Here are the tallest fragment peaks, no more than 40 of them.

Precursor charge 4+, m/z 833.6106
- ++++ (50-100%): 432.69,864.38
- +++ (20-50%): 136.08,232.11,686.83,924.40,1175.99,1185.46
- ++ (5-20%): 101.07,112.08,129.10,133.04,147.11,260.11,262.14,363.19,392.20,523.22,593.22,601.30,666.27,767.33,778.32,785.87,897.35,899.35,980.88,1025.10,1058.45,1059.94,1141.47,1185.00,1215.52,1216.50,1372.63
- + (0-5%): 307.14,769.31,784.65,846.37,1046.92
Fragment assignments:
| m/z | ion |
|---|---|
| 129.10 | y1-H2O |
| 133.04 | a1 |
| 136.08 | immonium Y |
| 147.11 | y1 |
| 232.11 | a2 |
| 260.11 | b2 |
| 307.14 | y2 |
| 432.69 | y7 2+ |
| 666.27 | y5 |
| 686.83 | y13 2+ |
| 767.33 | y6 |
| 846.37 | y7-H2O |
| 864.38 | y7 |
| 1141.47 | b20 2+ |
| 1175.99 | b21-H2O 2+ |
| 1185.00 | b21 2+ |
Assignment: C(cam)VTADKC(cam)GC(cam)YVEDTHYPPGASVPTEETC(cam)K
Probability: 90%
PTMs: carbamidomethylation on C1, carbamidomethylation on C7, carbamidomethylation on C9 and carbamidomethylation on C28
Intensity explained: 61%
Bonds covered: 9 of 28
Protein: Mucin-2 (MUC2, Q02817)
Residues whose order the peaks leave open: C1-V2, T3-Y16, P17-A20, E25-T27

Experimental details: The analysed material came from Homo sapiens. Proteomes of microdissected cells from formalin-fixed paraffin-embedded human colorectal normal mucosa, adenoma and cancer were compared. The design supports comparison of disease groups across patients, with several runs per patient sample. Sample details: material: colorectal tissue, microdissected cells (FFPE); clinical group: adenoma. The peptides come from proteins digested with trypsin. Dissociation method: HCD.